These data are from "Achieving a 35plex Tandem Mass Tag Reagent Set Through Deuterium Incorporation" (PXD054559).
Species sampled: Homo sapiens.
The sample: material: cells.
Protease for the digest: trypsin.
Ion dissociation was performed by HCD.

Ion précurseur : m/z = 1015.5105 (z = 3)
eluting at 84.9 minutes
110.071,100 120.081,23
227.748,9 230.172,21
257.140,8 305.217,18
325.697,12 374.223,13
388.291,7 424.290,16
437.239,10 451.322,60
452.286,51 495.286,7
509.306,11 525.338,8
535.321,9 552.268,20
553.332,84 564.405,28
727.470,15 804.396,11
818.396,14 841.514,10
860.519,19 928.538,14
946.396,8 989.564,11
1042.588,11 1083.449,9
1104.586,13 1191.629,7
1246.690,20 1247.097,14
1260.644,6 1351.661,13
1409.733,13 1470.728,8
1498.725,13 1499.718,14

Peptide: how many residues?
20 amino acid residues.

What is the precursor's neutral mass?
M = (m/z − 1.00728) × 3 = 3043.510 Da.

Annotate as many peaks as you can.
110.07 H immonium; 553.33 b(2); 451.32 y(1); 452.29 b(1); 564.41 y(2); 120.08 F immonium; 552.27 int(PPLED); 1246.69 y(8); 860.52 b(5); 305.22 whole tag; 424.29 a(1); 727.47 y(3); 818.40 b(11)++; 928.54 y(5); 1499.72 b(10) M+1; 1409.73 y(9); 1498.73 b(10); 1104.59 b(7); 1351.66 b(9); 1042.59 y(6); 989.56 b(6); 437.24 int(PPLE); 841.51 y(4); 535.32 b(2)-H2O; 525.34 a(2); 1470.73 a(10); 1191.63 b(8)

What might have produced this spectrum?
  [TMTpro]-FTPPLEDSC[Carbamidomethyl]FHYGFNSNYLK[TMTpro], near certain, 99%

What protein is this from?
Epoxide hydrolase 1 (EPHX1, P07099), residues 72 to 91.

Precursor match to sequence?
That is an error of +2.0 ppm, since the calculated m/z is 1015.5085.

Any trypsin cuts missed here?
Count: 0.